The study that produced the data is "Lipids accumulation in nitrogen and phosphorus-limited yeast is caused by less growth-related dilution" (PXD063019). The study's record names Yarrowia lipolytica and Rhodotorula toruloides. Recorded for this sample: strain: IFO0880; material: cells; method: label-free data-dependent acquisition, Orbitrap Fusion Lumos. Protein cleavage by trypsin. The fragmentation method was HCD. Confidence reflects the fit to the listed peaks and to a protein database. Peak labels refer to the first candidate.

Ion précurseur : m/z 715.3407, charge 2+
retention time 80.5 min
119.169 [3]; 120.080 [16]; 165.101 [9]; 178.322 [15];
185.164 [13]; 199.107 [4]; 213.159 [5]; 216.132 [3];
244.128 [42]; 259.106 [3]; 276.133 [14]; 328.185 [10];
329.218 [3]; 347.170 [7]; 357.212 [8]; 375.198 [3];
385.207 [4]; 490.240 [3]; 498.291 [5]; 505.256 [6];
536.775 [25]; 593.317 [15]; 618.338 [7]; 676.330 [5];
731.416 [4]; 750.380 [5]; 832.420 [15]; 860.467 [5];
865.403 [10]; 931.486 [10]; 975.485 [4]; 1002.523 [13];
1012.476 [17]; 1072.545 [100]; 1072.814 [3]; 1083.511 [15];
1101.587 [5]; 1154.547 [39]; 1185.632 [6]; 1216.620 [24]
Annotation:
- 375.198: y3+ +EAR
- 750.380: y6+ +FLD
- 865.403: y7+ +D
- 1012.476: y8+ +F
- 1083.511: y9+ +A
- 1154.547: y10+ +A
- 276.133: b2+ +FQ
- 347.170: b3+ +A
- 259.106: b2-NH3+
- 120.080: imm(F)
Candidate sequences:
  FQAAFDFLDEAR 99%
Modifications: none
Chemical formula: C66H92N16O20
Calculated mass: 1428.6674 Da
Share of listed intensity explained: 26%
Bonds covered: 6 of 11
Precursor neutral mass: 1428.667 Da
Likely also present: SGVLPDELLAQMR, 2+, precursor 714.88. Ions: b3+ 244.128, b4+ 357.212, y4+ 505.256, y5+ 618.338, y7+ 860.467, y8+ 975.485, y9+ 1072.545, y10+ 1185.632